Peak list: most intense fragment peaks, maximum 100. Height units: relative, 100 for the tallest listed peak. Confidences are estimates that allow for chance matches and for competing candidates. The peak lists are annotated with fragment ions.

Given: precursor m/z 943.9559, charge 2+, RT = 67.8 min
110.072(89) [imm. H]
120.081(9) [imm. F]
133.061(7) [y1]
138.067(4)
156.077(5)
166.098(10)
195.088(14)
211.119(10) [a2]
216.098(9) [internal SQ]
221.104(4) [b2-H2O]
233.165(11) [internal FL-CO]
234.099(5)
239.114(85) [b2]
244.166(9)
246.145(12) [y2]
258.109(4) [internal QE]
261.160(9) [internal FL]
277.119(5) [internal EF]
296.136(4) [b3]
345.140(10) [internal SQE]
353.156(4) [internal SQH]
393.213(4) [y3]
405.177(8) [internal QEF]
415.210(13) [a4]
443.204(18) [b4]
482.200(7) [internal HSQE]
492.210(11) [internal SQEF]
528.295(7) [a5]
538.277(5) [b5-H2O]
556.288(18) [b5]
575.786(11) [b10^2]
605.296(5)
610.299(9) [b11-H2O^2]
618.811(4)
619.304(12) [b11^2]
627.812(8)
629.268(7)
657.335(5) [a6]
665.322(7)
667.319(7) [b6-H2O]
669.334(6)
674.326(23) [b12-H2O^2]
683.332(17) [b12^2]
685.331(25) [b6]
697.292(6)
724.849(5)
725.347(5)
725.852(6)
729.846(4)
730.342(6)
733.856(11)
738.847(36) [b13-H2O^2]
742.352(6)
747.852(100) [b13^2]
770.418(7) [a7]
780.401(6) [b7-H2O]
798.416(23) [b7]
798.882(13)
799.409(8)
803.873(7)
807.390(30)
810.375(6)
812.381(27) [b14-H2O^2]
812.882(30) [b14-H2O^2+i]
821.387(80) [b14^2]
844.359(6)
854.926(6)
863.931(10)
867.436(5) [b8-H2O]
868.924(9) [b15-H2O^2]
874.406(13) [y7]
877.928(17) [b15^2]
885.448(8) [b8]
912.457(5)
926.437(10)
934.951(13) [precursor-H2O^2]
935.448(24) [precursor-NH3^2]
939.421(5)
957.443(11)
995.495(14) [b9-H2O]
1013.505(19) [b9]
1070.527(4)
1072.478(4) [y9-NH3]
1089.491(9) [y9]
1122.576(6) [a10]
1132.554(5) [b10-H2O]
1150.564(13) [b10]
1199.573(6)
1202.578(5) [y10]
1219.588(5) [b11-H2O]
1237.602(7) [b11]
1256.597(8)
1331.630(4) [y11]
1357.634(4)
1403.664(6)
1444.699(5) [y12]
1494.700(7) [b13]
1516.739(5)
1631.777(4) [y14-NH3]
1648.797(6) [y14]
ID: HTGFLEISQHSQEFIN (confident)
Modifications: none
Molecular formula: C84H123N23O27
Calculated monoisotopic mass: 1885.8959 Da
Mass error: +0.7 ppm
Intensity explained: 78%
From protein: tRNA methyltransferase 10 homolog C (TRMT10C, Q7L0Y3)
Order not fixed by the main ion series: H1-T2

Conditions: Sampled organism(s): Homo sapiens. Experimental condition: material: bladder tissue; method: LC-MS/MS, Q Exactive HF. Precursor fragmentation: HCD.